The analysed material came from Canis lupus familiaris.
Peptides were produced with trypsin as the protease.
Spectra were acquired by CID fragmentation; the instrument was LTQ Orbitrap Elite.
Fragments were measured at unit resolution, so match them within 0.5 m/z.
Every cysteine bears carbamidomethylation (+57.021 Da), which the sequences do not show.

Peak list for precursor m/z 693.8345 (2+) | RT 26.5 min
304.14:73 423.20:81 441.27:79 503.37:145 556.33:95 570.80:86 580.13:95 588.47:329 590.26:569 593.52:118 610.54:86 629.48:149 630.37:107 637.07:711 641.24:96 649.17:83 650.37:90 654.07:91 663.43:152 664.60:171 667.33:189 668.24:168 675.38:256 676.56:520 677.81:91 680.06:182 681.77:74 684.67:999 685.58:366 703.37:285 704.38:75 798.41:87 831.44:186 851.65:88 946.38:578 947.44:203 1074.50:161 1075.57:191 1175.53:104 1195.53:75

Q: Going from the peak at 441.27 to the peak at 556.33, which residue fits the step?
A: The difference is 115.06, which corresponds to aspartate (D), residue mass 115.03.

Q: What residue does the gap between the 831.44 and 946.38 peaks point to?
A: The observed gap, 114.94, agrees with the residue mass of aspartate (D), 115.03.

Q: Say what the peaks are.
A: y2 +ER (304.14); y4 +QA (503.37); y5 +S (590.26); y6 +L (703.37); y7 +Q (831.44); y8 +D (946.38); y9 +Q (1074.50); y10 +T (1175.53); y10++ (588.47); y11++ +P (637.07); b4 (441.27); b5 +D (556.33); b4-H2O (423.20); b6-NH3 (667.33); b11-NH3 (1195.53); parent-H2O++ (684.67); y6 iso1 (704.38); y8 iso1 (947.44)

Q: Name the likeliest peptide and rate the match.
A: NPTQDQLSQAER - 0.99

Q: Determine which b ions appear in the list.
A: b4 and b5.

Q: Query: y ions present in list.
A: y2, y4, y5, y6, y7, y8, y9, y10 and y11.

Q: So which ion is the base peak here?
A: m/z 684.67 represents parent-H2O++, namely the whole peptide after loss of water.